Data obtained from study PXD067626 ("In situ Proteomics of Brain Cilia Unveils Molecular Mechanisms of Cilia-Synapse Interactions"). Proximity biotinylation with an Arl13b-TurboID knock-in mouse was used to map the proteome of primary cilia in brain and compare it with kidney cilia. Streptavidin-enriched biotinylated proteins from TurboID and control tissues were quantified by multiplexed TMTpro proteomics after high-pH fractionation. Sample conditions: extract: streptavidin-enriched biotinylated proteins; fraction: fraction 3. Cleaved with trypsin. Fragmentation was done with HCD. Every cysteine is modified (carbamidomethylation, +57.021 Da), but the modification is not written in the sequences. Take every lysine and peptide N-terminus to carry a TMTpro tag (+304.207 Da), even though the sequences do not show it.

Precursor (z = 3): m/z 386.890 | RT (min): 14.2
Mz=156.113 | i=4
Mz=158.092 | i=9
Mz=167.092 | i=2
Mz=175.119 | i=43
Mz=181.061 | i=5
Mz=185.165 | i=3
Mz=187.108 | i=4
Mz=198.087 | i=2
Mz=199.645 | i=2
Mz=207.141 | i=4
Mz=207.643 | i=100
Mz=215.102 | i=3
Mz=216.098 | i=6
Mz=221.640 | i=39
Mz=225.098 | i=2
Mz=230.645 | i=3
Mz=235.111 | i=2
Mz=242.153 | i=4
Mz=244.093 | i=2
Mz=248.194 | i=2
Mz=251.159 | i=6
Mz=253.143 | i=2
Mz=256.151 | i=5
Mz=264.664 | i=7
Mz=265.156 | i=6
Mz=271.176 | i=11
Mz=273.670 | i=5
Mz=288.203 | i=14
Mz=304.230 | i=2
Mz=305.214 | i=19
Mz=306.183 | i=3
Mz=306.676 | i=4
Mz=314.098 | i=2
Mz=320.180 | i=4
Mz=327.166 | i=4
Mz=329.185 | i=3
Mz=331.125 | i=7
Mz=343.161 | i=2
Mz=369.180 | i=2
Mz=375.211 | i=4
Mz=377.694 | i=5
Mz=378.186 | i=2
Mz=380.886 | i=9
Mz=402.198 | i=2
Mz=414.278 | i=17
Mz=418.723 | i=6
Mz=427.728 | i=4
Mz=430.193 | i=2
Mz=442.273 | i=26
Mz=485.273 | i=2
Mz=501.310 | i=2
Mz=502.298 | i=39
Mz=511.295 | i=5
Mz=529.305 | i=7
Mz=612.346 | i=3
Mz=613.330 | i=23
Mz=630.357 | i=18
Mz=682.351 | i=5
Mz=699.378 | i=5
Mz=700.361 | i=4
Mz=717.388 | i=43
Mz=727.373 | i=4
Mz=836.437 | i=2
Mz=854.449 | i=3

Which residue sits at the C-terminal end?
Residue: arginine (R).

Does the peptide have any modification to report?
No modifications to list.

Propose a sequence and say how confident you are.
HSQDVLR (good, 90%)

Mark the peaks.
175.119 (y1 +R), 288.203 (y2 +L), 502.298 (y4 +DV), 630.357 (y5 +Q), 717.388 (y6 +S), 442.273 (b1 +H), 221.640 (b1++), 529.305 (b2 +S), 265.156 (b2++), 329.185 (b3++ +Q), 158.092 (y1-NH3), 271.176 (y2-NH3), 485.273 (y4-NH3), 612.346 (y5-H2O), 613.330 (y5-NH3), 306.676 (y5-H2O++), 699.378 (y6-H2O), 700.361 (y6-NH3), 511.295 (b2-H2O), 256.151 (b2-H2O++), 320.180 (b3-H2O++), 377.694 (b4-H2O++), 378.186 (b4-NH3++), 414.278 (a1), 501.310 (a2), 380.886 (precursor-H2O+++), 187.108 (internal-DV-CO), 198.087 (internal-SQ-H2O), 215.102 (internal-DV), 216.098 (internal-SQ), 244.093 (internal-QD), 331.125 (internal-SQD), 343.161 (internal-QDV), 430.193 (internal-SQDV), 305.214 (cleaved tag)

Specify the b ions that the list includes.
b1, b2 and b3.